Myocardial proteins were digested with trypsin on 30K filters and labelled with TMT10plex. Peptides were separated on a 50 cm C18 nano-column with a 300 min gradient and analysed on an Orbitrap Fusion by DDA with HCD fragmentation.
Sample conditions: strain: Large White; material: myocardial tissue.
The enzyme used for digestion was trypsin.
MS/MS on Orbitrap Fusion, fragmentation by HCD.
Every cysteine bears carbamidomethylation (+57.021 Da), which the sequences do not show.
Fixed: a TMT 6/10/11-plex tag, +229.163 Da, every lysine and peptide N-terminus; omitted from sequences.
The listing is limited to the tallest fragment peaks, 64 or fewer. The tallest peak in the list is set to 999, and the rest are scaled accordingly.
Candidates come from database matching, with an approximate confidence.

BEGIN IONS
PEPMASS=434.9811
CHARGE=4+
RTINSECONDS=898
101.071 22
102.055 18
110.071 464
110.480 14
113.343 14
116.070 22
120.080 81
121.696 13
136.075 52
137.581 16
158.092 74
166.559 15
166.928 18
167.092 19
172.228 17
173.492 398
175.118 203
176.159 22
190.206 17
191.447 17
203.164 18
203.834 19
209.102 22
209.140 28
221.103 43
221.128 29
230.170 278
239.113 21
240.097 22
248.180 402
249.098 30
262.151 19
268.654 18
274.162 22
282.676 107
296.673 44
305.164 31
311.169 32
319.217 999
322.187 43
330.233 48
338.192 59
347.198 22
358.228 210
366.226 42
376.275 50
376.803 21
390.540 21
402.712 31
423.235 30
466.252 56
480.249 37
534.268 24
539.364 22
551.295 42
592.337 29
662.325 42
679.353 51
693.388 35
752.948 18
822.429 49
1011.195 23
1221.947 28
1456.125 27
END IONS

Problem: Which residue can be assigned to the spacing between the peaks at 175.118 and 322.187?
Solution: Observed difference: 147.069. Matching residue: phenylalanine (F). Residue mass: 147.068.

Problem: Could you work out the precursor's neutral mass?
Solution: 1735.895 Da, obtained as 4 × (m/z − 1.00728).

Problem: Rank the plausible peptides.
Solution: QPHTEHVQQTFR
Est. probability: 99%
Alternative assignments: n/a

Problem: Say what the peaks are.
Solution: {"110.071": "H immonium", "230.170": "cleaved tag", "358.228": "b1", "175.118": "y1", "120.080": "F immonium", "158.092": "y1-17", "338.192": "b4-18^2+", "679.353": "y5", "822.429": "b5", "330.233": "a1", "296.673": "b3^2+", "322.187": "y2", "551.295": "y4", "662.325": "y5-17", "480.249": "b6^2+", "693.388": "b4", "402.712": "b5-18^2+", "305.164": "y2-17", "423.235": "y3", "592.337": "b3", "534.268": "y4-17", "347.198": "b4^2+", "101.071": "Q immonium", "102.055": "E immonium"}

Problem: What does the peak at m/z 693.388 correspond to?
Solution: m/z 693.388 is labelled b4, which refers to the first 4 residues (QPHT), charge 1+.